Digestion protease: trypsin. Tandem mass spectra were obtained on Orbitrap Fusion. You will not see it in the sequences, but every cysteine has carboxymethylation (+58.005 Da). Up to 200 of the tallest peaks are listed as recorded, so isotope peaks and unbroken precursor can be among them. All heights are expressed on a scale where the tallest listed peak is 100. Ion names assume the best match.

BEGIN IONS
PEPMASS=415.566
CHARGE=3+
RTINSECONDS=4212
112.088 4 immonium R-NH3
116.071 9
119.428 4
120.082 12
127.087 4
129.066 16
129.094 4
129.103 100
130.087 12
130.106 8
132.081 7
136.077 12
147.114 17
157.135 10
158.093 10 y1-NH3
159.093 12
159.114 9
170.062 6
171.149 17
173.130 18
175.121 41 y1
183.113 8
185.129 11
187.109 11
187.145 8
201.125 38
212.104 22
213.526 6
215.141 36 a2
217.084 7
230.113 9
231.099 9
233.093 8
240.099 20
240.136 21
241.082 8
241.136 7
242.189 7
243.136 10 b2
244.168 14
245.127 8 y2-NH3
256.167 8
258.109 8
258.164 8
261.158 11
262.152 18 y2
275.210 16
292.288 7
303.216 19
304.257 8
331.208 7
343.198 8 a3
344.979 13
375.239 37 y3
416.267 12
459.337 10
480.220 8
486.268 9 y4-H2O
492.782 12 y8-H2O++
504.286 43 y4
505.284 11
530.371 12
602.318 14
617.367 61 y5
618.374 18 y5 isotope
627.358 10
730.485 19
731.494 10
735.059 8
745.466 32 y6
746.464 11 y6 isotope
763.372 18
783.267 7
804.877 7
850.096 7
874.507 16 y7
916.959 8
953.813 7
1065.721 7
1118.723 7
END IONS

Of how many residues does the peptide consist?
Peptide length = 10 residues.

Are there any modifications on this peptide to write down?
The answer is no.

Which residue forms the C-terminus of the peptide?
Arginine (R).

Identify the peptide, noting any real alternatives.
LEQEKLELSR (99%)

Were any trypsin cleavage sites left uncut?
1, located after K5.

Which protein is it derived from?
Serine/threonine-protein kinase MRCK alpha (CDC42BPA, Q5VT25), residues 451 to 460 (other genes whose proteins hold it: 1).